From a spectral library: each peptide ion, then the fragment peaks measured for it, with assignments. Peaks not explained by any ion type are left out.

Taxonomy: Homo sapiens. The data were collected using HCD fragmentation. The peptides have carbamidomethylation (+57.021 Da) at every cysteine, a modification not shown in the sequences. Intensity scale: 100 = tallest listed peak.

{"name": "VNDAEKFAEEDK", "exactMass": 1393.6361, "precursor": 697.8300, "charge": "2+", "productMz": [129.103, 130.087, 147.113, 197.093, 201.088, 214.120, 230.078, 262.141, 301.116, 329.146, 373.174, 391.185, 430.157, 520.229, 591.265, 648.295, 720.331, 738.335, 866.428, 995.469, 1066.506, 1181.537], "intensity": [100, 28, 41, 10, 13, 15, 15, 57, 28, 49, 16, 14, 15, 10, 57, 14, 11, 83, 45, 13, 33, 26], "ann": ["y(1)-H2O", "y(1)-NH3", "y(1)", "b(2)-NH3", "internal AE", "b(2)", "internal ND", "y(2)", "internal NDA", "b(3)", "y(3)-H2O", "y(3)", "internal NDAE", "y(4)", "y(5)", "y(11)++", "y(6)-H2O", "y(6)", "y(7)", "y(8)", "y(9)", "y(10)"]}
Certainty: secure, 99%

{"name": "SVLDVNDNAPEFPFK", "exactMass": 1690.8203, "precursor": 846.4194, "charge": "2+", "productMz": [120.081, 129.102, 147.113, 159.113, 187.108, 201.123, 217.134, 229.118, 245.128, 282.182, 294.181, 300.192, 328.186, 374.172, 391.234, 397.210, 415.218, 538.301, 764.398, 835.432, 949.478, 1064.508, 1178.550, 1277.613], "intensity": [7, 5, 5, 61, 78, 7, 10, 10, 10, 4, 19, 15, 9, 16, 100, 8, 33, 32, 80, 23, 20, 21, 51, 9], "ann": ["imm(F)", "y(1)-H2O", "y(1)", "a(2)", "b(2)", "internal LD-CO", "internal FP-CO", "internal LD", "internal FP", "b(3)-H2O", "y(2)", "b(3)", "internal VLD", "internal PEF", "y(3)", "b(4)-H2O", "b(4)", "y(4)", "y(6)", "y(7)", "y(8)", "y(9)", "y(10)", "y(11)"]}
Certainty: secure, 99%